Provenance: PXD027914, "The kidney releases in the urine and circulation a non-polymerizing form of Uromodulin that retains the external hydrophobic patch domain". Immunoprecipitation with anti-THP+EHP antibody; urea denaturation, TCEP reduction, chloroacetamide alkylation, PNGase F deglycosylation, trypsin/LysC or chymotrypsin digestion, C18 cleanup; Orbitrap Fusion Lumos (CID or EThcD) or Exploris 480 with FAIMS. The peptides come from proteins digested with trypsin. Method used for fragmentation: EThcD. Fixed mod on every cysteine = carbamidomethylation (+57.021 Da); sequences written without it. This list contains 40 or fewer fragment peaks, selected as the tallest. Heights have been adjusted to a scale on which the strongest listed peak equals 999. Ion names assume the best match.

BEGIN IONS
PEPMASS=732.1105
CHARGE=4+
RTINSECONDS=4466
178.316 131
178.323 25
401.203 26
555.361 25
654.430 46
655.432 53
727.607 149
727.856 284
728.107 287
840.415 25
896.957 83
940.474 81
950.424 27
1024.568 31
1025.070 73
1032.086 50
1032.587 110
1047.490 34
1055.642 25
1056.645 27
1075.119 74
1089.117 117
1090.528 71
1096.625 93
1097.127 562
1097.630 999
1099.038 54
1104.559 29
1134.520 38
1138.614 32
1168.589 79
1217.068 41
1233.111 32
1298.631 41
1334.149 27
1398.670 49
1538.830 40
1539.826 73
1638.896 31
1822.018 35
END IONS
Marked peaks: 950.424 y8 | 1047.490 z9 | 1134.520 z10 +S | 840.415 c16(2+) | 896.957 c17(2+) +L | 940.474 c18(2+) +S | 1104.559 c21(2+) +LNT | 1168.589 c22(2+) +Q | 1233.111 c23(2+) +E | 1298.631 c24(2+) +M | 1334.149 c25(2+) +A | 1398.670 c26(2+) +E | 727.607 p-H2O(4+) | 727.856 p-NH3(4+) | 728.107 p-NH3(4+)+i
Leading candidate: VLQHAADAQSAAQAYHLSLNTQEMAEK
Chance of being right: 0.90
Other candidates: n/a
PTMs: none
Chemical formula: C124H197N37O43S
Theoretical neutral mass: 2924.4087 Da
Explained intensity: 31%
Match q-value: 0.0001
Order not fixed by the main ion series: V1-H16, N20-T21